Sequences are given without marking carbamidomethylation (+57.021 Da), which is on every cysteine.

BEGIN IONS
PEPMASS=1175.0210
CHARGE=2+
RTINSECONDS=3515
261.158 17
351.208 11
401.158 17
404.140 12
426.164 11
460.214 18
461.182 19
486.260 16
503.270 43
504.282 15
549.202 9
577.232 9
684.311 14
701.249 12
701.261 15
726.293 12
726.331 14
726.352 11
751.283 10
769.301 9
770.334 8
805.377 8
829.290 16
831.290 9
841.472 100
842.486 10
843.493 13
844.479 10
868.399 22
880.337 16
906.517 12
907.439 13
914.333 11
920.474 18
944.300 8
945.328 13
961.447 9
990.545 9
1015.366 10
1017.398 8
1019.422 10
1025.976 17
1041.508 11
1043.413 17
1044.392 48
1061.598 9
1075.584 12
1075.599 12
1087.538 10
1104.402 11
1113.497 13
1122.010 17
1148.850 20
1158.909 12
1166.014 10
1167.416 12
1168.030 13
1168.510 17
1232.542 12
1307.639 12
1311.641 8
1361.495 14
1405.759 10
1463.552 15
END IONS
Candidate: YDEEYEDVSGSSFPQIEINK, highly likely
PTMs: none
Species: Homo sapiens
Neutral mass: 2348.027 Da
Residues whose order the peaks leave open: Y1-E6, V8-S11, P14-I18, N19-K20
Peaks accounted for:
261.158 y2
841.472 y7
1075.584 y9
1405.759 y13
829.290 b6
944.300 b7
1361.495 b12
486.260 y4-NH3
1166.014 parent-H2O^2+

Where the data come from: Taxonomy: Homo sapiens. Sample conditions: material: esophagogastric junction tissue. The protease used was trypsin. Source instrument: autoflex.